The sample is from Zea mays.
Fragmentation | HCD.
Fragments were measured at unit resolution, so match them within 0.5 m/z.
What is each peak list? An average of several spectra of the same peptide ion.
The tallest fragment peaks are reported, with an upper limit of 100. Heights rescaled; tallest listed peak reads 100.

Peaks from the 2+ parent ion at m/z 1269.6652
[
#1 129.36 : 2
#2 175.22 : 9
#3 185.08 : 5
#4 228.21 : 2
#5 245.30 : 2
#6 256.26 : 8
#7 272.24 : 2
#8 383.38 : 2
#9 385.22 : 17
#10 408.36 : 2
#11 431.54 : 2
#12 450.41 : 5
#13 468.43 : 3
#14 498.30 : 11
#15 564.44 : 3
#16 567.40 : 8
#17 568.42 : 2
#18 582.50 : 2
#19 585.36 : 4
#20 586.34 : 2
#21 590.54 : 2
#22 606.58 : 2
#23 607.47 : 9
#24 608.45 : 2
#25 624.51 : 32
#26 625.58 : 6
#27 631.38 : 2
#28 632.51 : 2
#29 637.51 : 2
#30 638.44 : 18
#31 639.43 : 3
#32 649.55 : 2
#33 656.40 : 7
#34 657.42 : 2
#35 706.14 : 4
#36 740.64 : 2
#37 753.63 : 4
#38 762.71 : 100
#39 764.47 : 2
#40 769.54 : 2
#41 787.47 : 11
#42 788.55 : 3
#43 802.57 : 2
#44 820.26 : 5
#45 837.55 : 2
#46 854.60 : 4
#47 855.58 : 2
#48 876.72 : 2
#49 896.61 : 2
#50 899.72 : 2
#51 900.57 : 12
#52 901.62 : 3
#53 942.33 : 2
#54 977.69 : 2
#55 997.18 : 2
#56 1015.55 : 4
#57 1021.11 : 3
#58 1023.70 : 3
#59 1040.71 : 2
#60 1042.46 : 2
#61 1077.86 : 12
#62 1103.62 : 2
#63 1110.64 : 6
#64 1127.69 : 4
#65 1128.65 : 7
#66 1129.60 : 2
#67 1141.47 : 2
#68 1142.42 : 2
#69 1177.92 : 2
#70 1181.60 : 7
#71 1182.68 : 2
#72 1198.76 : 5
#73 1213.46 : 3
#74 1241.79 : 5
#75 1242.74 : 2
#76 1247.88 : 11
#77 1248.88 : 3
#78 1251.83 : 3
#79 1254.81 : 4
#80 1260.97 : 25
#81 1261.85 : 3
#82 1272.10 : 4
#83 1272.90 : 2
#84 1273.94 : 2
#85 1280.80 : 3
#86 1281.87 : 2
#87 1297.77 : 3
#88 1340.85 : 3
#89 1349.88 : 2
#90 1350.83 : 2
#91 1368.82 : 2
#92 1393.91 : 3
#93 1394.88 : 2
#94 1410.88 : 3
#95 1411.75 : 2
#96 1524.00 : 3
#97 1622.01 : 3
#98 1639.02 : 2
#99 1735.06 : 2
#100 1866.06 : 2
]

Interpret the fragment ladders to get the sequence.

Taking the precursor at m/z 1269.6652 with its charge of 2+, we get a neutral mass of 2537.316 Da.

y series, reading in from the C-terminus, initial value water plus a proton (19.018):
y1 175.22: +156.20 = R
y? 624.51: +449.29 = a stretch that the mass alone does not identify
y? 753.63: +129.12 = E
y? 854.60: +100.97 = T
y? 1040.71: +186.11 = perhaps W, or A + D, or E + G, or S + V (order unknown)
y? 1127.69: +86.98 = S
y? 1198.76: +71.07 = A
y? 1297.77: +99.01 = V
y? 1410.88: +113.11 = L/I
y? 1524.00: +113.12 = L/I
What is left from the last y ion to MH+: 1014.32 = a stretch that the mass alone does not identify

The b series is read from the N-terminus and starts from a proton (1.007):
b2 185.08: +184.07 = perhaps A + L/I, or P + S (order unknown)
b3 256.26: +71.18 = A
b4 385.22: +128.96 = E
b5 498.30: +113.08 = L/I
b6 585.36: +87.06 = S
b7 656.40: +71.04 = A
b8 787.47: +131.07 = M
b9 900.57: +113.10 = L/I
b10 1015.55: +114.98 = D
b11 1128.65: +113.10 = L/I
b12 1241.79: +113.14 = L/I
b13 1340.85: +99.06 = V

Putting the steps together: <gap 184.07>AELSAMLDLLVAS<gap 186.11>TE<gap 449.29>R. This is not a full sequence. L stands for leucine or isoleucine, which have the same mass.

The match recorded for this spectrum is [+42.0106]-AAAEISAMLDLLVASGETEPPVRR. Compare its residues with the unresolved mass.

- [+42.0106]-AA: calculated 184.085, observed 184.07
- GE: calculated 186.064, observed 186.11
- PPVR: calculated 449.275, observed 449.29
Total: 2537.316 Da calculated, 2537.316 Da from the precursor.

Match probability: 0.99
Annotated peaks:
  175.22 y1
  185.08 b2
  256.26 b3
  385.22 b4
  498.30 b5
  567.40 b6-H2O
  568.42 b6-H2O isotope
  585.36 b6
  586.34 b6 isotope
  607.47 y5-NH3
  608.45 y5-NH3 isotope
  624.51 y5
  625.58 y5 isotope
  638.44 b7-H2O
  656.40 b7
  657.42 b7 isotope
  706.14 y13^2
  753.63 y6
  762.71 y14^2
  787.47 b8
  788.55 b8 isotope
  820.26 y15^2
  854.60 y7
  855.58 y7 isotope
  876.72 y16^2
  900.57 b9
  901.62 b9 isotope
  977.69 y18^2
  1015.55 b10
  1021.11 y19^2
  1023.70 y9-NH3
  1040.71 y9
  1077.86 y20^2
  1127.69 y10
  1128.65 b11
  1129.60 b11 isotope
  1177.92 y22^2
  1181.60 y11-NH3
  1182.68 y11-NH3 isotope
  1198.76 y11
  1213.46 y23^2
  1241.79 b12
  1242.74 b12 isotope
  1260.97 precursor-H2O^2
  1280.80 y12-NH3
  1281.87 y12-NH3 isotope
  1297.77 y12
  1340.85 b13
  1410.88 y13
  1524.00 y14
  1622.01 y15-NH3
  1735.06 y16-NH3